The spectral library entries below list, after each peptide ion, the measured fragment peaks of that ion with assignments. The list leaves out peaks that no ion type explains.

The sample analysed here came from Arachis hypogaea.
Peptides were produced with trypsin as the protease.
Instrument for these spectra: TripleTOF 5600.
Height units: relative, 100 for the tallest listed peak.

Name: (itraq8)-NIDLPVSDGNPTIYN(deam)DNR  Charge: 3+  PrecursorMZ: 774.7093
272.140 26 (y2-NH3)
289.164 100 (y2)
399.187 12 (internal-PVSD)
404.196 64 (y3)
501.213 14 (y4-H2O)
519.217 42 (y4)
532.344 29 (b2)
647.382 81 (b3)
682.276 51 (y5)
760.455 85 (b4)
896.410 12 (y7)
956.564 19 (b6)
976.447 9 (y8-NH3)
993.479 17 (y8)
ID confidence: very strong, 99%

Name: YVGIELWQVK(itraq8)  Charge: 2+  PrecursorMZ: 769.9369
136.076 39 (imm Y)
159.094 15 (imm W)
235.145 20 (a2)
263.134 19 (b2)
300.153 15 (internal-GIE)
305.212 19 (cleaved tag)
320.158 37 (b3)
451.320 100 (y1)
562.290 19 (b5)
678.446 26 (y3)
861.444 12 (b7)
864.539 17 (y4)
977.589 27 (y5)
1088.632 12 (y6-H2O)
1106.631 17 (y6)
1276.759 19 (y8)
ID confidence: very strong, 99%

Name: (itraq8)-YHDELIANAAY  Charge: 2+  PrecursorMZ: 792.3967
136.076 22 (imm Y)
182.083 38 (y1)
257.124 56 (internal-ANA)
440.278 18 (a1)
468.283 31 (b1)
495.224 16 (internal-HDEL)
573.807 63 (b7^2+)
605.327 36 (b2)
701.869 29 (b10^2+)
702.359 29 (b3-H2O)
720.357 33 (b3)
849.393 100 (b4)
962.463 47 (y9-NH3)
962.491 100 (b5)
1047.577 19 (a6)
1075.574 97 (b6)
1146.602 25 (b7)
1260.667 98 (b8)
1313.659 16 (b9-H2O)
1331.698 74 (b9)
1385.685 22 (b10-NH3)
ID confidence: very strong, 99%